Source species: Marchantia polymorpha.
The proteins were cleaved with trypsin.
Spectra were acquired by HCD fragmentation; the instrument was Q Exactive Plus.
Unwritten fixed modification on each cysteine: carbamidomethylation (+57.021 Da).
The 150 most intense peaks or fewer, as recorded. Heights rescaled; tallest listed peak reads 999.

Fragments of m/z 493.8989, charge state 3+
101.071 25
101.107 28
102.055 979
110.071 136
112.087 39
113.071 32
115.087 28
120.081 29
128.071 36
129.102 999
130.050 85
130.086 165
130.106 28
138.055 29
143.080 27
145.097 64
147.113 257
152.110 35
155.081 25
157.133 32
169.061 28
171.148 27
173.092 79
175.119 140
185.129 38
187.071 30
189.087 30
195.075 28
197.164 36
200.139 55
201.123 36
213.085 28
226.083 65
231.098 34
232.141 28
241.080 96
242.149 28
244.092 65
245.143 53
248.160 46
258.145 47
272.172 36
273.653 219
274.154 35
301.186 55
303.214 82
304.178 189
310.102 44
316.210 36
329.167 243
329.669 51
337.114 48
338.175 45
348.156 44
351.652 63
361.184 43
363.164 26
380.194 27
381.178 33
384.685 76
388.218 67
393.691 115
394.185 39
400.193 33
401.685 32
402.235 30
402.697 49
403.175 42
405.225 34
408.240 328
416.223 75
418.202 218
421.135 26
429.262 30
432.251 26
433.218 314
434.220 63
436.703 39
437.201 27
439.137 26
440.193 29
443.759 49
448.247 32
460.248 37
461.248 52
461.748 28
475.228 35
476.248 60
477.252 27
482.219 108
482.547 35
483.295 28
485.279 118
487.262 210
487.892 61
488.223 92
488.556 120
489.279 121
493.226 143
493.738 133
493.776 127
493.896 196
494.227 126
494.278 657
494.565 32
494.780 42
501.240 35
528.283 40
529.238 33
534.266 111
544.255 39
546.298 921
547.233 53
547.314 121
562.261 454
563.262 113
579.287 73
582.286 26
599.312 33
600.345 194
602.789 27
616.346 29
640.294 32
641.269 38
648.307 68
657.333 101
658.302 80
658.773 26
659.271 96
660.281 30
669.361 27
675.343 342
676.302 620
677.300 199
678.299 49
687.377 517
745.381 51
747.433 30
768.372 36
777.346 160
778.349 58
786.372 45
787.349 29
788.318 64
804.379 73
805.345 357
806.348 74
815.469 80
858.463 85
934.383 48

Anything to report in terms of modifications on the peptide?
Nope.

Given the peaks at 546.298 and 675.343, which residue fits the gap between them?
A residue mass of 129.043, that of glutamate (E), matches the observed gap of 129.045.

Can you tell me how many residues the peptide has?
Peptide length = 12 residues.

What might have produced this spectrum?
RFEENEEGGERK (high)

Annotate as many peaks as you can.
101.107 -> immonium K; 102.055 -> immonium E; 112.087 -> immonium R-NH3; 120.081 -> immonium F; 129.102 -> y1-H2O; 130.086 -> y1-NH3; 130.106 -> y1-H2O 13C; 147.113 -> y1; 152.110 -> y2(2+); 169.061 -> int(EG-H2O); 187.071 -> int(EG); 226.083 -> int(EN-H2O); 244.092 -> int(EN); 245.143 -> y4(2+); 273.653 -> y5(2+); 274.154 -> y5(2+) 13C; 303.214 -> y2; 304.178 -> b2; 329.167 -> y6-H2O(2+); 329.669 -> y6-H2O(2+) 13C; 338.175 -> y6(2+); 393.691 -> y7-H2O(2+); 394.185 -> y7-NH3(2+); 400.193 -> int(GGER); 402.697 -> y7(2+); 403.175 -> b6(2+); 405.225 -> a3; 432.251 -> y3; 433.218 -> b3; 434.220 -> b3 13C; 487.892 -> prec-H2O(3+); 488.223 -> prec-NH3(3+); 488.556 -> prec-NH3(3+) 13C; 489.279 -> y4; 493.896 -> prec(3+); 494.227 -> prec(3+) 13C; 494.565 -> prec(3+) 13C2; 528.283 -> y5-H2O; 534.266 -> a4; 544.255 -> b4-H2O; 546.298 -> y5; 562.261 -> b4; 563.262 -> b4 13C; 648.307 -> a5; 657.333 -> y6-H2O; 658.302 -> b5-H2O; 658.773 -> b11-NH3(2+); 659.271 -> b5-NH3; 675.343 -> y6; 676.302 -> b5; 677.300 -> b5 13C; 678.299 -> b5 13C2; 777.346 -> a6; 778.349 -> a6 13C; 786.372 -> y7-H2O; 788.318 -> b6-NH3; 804.379 -> y7; 805.345 -> b6; 806.348 -> b6 13C; 934.383 -> b7

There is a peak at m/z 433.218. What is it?
The peak at m/z 433.218 comes from b3, that is, the first 3 residues (RFE), charge 1+.

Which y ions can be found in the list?
y1, y2, y3, y4, y5, y6 and y7.

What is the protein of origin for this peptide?
HTH La-type RNA-binding domain-containing protein (Mp_1g04820, A0AAF6ALK2), residues 406 to 417 (shared; other genes: 1).

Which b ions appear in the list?
b2, b3, b4, b5, b6 and b7.